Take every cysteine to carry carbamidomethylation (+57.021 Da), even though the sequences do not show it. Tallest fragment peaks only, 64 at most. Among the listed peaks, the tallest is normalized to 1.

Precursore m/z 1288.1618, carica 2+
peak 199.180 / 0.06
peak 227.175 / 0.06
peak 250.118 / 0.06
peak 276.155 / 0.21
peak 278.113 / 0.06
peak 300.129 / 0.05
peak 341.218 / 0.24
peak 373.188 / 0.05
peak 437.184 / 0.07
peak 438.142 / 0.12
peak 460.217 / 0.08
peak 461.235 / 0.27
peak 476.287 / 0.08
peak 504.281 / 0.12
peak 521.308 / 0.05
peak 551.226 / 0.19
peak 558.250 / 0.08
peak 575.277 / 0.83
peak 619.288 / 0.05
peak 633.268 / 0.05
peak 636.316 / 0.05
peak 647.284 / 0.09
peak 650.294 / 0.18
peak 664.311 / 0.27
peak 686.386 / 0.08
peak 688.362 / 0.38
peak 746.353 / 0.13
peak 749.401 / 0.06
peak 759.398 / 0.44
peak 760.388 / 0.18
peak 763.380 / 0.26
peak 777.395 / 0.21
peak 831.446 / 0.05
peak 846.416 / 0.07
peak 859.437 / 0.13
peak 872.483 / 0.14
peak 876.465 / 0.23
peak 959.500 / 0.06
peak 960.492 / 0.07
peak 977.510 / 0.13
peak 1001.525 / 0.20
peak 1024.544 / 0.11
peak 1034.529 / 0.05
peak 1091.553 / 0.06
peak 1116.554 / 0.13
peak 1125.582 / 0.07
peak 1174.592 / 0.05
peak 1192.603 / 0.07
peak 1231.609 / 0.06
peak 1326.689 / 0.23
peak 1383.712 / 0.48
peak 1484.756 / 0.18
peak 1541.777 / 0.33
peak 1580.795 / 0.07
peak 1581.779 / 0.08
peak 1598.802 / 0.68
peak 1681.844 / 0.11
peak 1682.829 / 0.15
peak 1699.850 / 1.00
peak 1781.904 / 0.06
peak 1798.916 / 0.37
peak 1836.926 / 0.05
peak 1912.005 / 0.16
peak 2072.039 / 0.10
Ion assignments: 276.155 = y2 +KE | 461.235 = y4 +GQ | 575.277 = y5 +N | 688.362 = y6 +I | 759.398 = y7 +A | 872.483 = y8 +L | 1001.525 = y9 +E | 1116.554 = y10 +D | 1326.689 = y12 +PL | 1383.712 = y13 +G | 1484.756 = y14 +T | 1541.777 = y15 +G | 1598.802 = y16 +G | 1699.850 = y17 +T | 1798.916 = y18 +V | 1912.005 = y19 +L | 2072.039 = y20 +C | 1231.609 = y23 2+ +INY | 227.175 = b2 +LI | 341.218 = b3 +N | 504.281 = b4 +Y | 664.311 = b5 +C | 777.395 = b6 +L | 876.465 = b7 +V | 977.510 = b8 +T | 1034.529 = b9 +G | 1091.553 = b10 +G | 1192.603 = b11 +T | 558.250 = y5-NH3 | 1580.795 = y16-H2O | 1581.779 = y16-NH3 | 1681.844 = y17-H2O | 1682.829 = y17-NH3 | 1781.904 = y18-NH3 | 647.284 = b5-NH3 | 859.437 = b7-NH3 | 959.500 = b8-H2O | 960.492 = b8-NH3 | 1174.592 = b11-H2O | 199.180 = a2 | 476.287 = a4 | 636.316 = a5 | 749.401 = a6 | 250.118 = internal-NY-CO | 278.113 = internal-NY | 300.129 = internal-NGQ | 373.188 = internal-CLV | 437.184 = internal-YCL | 438.142 = internal-NYC | 551.226 = internal-INYC
Peptide call: LINYCLVTGGTGPLDELAINGQKE
Estimated confidence: very high, 99%
Other candidates: none
Mods: only the fixed ones
Chemical formula: C112H183N29O38S
Intensity explained: 87%
Bond coverage: 20 of 23
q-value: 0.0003
Order taken from the database: P13-L14, G21-Q22, K23-E24

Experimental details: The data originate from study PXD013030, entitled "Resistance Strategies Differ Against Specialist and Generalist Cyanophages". Sample conditions: organism: Synechococcus; treatment: cyanophage infection. Proteins were proteolysed with trypsin. Instrument = Q Exactive; fragmentation = HCD.